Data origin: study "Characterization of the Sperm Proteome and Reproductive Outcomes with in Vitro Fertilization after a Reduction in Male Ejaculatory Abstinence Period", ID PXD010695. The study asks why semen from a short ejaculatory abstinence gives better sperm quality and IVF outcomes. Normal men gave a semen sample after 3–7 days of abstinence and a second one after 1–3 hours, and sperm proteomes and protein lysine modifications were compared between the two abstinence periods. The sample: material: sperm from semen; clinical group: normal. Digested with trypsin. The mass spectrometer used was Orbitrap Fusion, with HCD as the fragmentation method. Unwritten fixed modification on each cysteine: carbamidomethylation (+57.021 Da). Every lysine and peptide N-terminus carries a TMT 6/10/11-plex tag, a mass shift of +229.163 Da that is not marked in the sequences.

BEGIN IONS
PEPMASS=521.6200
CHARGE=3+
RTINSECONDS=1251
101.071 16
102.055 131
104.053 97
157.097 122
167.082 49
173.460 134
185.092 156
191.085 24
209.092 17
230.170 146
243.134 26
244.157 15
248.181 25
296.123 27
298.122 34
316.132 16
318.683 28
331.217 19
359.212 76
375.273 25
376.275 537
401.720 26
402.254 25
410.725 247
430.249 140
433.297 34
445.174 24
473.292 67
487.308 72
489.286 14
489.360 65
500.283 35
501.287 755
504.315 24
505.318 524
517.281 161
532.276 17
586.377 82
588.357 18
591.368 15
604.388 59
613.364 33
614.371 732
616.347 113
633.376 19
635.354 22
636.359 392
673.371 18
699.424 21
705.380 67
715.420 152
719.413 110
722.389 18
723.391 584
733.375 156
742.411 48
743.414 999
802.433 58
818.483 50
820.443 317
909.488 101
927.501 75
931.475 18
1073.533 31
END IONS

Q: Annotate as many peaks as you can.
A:
376.275 y1
505.318 y2
636.359 y3
318.683 y3(2+)
723.391 y4
820.443 y5
410.725 y5(2+)
359.212 b1
430.249 b2
501.287 b3
614.371 b4
743.414 b5
927.501 b7
487.308 y2-H2O
244.157 y2-H2O(2+)
705.380 y4-H2O
802.433 y5-H2O
401.720 y5-H2O(2+)
931.475 y6-H2O
909.488 b7-H2O
331.217 a1
402.254 a2
473.292 a3
586.377 a4
715.420 a5
157.097 int PS-CO
167.082 int PS-H2O
185.092 int PS
243.134 int LE
298.122 int PSM-H2O
316.132 int PSM
445.174 int EPSM
102.055 imm. E
104.053 imm. M
230.170 whole tag

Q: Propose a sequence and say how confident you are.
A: EAALEPSMEK [0.99]

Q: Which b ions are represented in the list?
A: b1, b2, b3, b4, b5 and b7.